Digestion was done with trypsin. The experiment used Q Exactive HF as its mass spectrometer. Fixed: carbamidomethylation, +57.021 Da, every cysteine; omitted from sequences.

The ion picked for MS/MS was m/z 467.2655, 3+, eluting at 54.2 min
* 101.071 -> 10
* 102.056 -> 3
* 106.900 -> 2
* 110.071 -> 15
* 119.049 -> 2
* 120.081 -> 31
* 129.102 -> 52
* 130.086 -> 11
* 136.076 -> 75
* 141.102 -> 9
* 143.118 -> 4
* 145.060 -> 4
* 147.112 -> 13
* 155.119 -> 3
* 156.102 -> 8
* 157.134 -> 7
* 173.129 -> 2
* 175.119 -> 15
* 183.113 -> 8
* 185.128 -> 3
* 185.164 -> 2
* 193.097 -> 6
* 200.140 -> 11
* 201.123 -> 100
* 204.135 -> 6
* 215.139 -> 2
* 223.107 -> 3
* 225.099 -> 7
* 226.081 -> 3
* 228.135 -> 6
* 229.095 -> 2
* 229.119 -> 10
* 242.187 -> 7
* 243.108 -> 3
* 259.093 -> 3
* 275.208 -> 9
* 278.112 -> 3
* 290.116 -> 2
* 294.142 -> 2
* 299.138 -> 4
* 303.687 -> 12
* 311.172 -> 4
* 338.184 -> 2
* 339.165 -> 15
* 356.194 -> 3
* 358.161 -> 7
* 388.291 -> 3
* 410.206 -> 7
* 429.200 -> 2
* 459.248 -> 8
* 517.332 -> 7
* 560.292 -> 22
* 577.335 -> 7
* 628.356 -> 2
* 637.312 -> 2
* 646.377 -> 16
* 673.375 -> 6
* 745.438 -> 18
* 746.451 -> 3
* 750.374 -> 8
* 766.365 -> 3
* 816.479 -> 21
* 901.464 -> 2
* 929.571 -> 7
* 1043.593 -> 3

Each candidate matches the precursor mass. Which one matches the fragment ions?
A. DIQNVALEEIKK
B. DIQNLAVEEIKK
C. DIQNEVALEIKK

B: DIQNLAVEEIKK.

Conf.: secure, 99%
Assignments:
101.071  Q immonium
102.056  E immonium
129.102  y1-H2O
130.086  y1-NH3
147.112  y1
201.123  a2
229.119  b2
275.208  y2
339.165  b3-H2O
356.194  int(IQN)
358.161  int(VEE)
388.291  y3
429.200  int(AVEE)
517.332  y4
577.335  y10-H2O^2
628.356  y5-H2O
646.377  y5
745.438  y6
816.479  y7
929.571  y8
1043.593  y9